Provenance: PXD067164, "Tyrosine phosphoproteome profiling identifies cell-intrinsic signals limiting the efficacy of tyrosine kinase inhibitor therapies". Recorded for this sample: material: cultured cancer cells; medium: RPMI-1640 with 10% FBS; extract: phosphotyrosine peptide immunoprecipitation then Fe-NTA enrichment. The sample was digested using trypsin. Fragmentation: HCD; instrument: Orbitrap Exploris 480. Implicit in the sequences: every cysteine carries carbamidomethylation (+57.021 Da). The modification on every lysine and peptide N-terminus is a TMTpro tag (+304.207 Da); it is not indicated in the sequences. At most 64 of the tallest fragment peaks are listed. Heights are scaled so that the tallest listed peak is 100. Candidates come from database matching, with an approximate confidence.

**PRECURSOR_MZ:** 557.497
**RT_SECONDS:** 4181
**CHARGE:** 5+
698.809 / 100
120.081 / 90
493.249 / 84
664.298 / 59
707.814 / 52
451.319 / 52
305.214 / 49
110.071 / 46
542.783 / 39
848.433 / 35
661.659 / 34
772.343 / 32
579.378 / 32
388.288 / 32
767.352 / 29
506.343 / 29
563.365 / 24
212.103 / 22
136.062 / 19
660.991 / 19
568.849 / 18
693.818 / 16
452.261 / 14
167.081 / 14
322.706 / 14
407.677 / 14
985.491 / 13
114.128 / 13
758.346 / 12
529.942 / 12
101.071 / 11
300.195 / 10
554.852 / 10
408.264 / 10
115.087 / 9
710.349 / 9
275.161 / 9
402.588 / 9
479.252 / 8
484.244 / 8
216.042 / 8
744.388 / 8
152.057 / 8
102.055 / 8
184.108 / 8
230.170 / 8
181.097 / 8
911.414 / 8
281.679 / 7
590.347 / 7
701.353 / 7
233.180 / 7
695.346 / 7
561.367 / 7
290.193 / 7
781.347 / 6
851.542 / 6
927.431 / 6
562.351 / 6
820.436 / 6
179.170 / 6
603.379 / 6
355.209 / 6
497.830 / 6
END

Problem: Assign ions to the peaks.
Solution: 451.319 -> y1 +K, 579.378 -> y2 +Q, 290.193 -> y2 2+, 506.343 -> y3 2+ +K, 563.365 -> y4 2+ +N, 408.264 -> y5 3+ +P, 590.347 -> b3 +VGE, 848.433 -> b5 +EE, 985.491 -> b6 +H, 493.249 -> b6 2+, 542.783 -> b7 2+ +V, 664.298 -> b8 2+ +Y(ph), 707.814 -> b9 2+ +S, 781.347 -> b10 2+ +F, 561.367 -> y2-H2O, 281.679 -> y2-NH3 2+, 497.830 -> y3-NH3 2+, 554.852 -> y4-NH3 2+, 603.379 -> y5-NH3 2+, 484.244 -> b6-H2O 2+, 698.809 -> b9-H2O 2+, 772.343 -> b10-H2O 2+, 562.351 -> a3, 820.436 -> a5, 184.108 -> internal PN-CO, 212.103 -> internal PN, 101.071 -> imm(Q), 102.055 -> imm(E), 110.071 -> imm(H), 120.081 -> imm(F), 216.042 -> imm(Y(ph)), 305.214 -> whole tag

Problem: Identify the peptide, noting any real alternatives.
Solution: VGEEEHVY(ph)SFPNKQK
Reliability: 99%
Lower-ranked matches: -

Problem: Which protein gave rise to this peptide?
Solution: Paxillin (PXN, P49023), residues 111 to 125.